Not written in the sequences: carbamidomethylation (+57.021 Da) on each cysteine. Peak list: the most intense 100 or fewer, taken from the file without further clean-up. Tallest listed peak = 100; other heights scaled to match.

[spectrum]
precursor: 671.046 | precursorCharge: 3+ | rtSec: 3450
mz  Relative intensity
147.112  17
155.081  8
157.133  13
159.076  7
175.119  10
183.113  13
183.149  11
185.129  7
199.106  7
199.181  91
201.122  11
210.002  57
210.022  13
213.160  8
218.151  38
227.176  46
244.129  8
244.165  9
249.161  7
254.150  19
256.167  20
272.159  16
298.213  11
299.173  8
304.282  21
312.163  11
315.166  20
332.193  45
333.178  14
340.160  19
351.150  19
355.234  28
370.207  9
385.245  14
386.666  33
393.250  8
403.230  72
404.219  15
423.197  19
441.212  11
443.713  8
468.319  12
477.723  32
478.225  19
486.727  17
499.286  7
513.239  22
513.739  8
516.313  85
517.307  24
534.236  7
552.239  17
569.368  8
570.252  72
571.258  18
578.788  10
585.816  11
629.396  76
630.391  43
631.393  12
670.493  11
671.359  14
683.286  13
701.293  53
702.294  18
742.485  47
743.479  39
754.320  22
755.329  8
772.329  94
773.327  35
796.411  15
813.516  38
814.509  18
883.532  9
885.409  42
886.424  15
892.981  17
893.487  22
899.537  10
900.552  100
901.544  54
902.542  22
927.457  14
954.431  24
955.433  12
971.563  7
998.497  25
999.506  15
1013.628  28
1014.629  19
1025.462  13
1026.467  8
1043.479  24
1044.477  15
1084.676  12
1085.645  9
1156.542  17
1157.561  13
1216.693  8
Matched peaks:
147.112 → y1 +K
218.151 → y2 +A
332.193 → y3 +N
403.230 → y4 +A
516.313 → y5 +L
629.396 → y6 +L
742.485 → y7 +L
813.516 → y8 +A
900.552 → y9 +S
1013.628 → y10 +I
1084.676 → y11 +A
892.981 → y19^2
227.176 → b2 +LL
796.411 → b9
927.457 → b10 +M
998.497 → b11 +A
201.122 → y2-NH3
315.166 → y3-NH3
499.286 → y5-NH3
883.532 → y9-NH3
199.181 → a2
155.081 → internal-PG
157.133 → internal-AI-CO
159.076 → internal-SA
185.129 → internal-AI
254.150 → internal-AIS-H2O
272.159 → internal-AIS
298.213 → internal-ALL
299.173 → internal-LAN
340.160 → internal-PGGGA
370.207 → internal-LANA
385.245 → internal-ISAL
441.212 → internal-PGGGAT
893.487 → y19^2+i
999.506 → b11+i
1014.629 → y10+i
Matches:
1. LLPGGGATEMAISALLLANAK, 99%
PTMs: none | Calculated monoisotopic mass: 2010.1183 Da | Protein match: T-complex protein 1 subunit gamma (TGGT1_205440, A0A125YIY0) | Organism: Toxoplasma gondii | Order not fixed by the main ion series: P3-E9

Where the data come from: The sample under study is from Toxoplasma gondii GT1. Digestion: trypsin. The peptides were measured on Q Exactive.